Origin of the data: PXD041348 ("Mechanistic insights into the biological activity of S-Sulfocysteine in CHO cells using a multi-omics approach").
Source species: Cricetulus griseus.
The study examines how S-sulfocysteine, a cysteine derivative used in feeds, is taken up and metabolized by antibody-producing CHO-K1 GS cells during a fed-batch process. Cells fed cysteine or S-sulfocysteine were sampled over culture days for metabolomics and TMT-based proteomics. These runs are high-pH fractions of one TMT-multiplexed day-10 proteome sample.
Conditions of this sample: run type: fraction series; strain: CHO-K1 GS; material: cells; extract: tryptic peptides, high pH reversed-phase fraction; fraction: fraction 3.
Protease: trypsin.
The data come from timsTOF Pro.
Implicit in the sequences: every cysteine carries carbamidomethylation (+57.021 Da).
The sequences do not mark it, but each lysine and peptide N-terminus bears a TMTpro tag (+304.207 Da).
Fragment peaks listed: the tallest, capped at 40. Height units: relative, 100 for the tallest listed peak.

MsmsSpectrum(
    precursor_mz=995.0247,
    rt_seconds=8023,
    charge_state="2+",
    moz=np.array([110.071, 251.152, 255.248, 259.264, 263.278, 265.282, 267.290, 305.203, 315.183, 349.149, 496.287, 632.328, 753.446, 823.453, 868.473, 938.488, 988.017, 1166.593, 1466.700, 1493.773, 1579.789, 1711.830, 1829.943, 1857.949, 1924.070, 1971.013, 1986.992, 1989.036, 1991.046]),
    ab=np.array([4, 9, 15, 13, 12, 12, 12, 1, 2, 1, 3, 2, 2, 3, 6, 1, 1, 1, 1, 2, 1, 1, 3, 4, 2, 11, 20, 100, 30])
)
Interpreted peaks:
| m/z | ion |
|---|---|
| 496.287 | y4 |
| 823.453 | y7 +PMV |
| 753.446 | b4 |
| 868.473 | b5 +D |
| 1166.593 | b8 +PSN |
| 1493.773 | b11 +PMV |
| 1857.949 | b14 +LNH |
| 251.152 | y2-H2O |
| 1829.943 | a14 |
| 1989.036 | parent |
| 110.071 | Imm-H |
Candidate sequences:
#1 AYTIDPSNPMVLNHL - 90%
Molecular formula: C83[13C]7H142N20[15N]2O26S
Precursor mass error: -0.7 ppm
Backbone bonds with an ion: 5 of 14
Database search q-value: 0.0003
From protein: RNA polymerase-associated protein CTR9 homolog (Ctr9, G3HYL1)
Residues: 261-275
Taxon: Cricetulus griseus
Precursor neutral mass: 1988.035 Da
Termini: one end was not made by the enzyme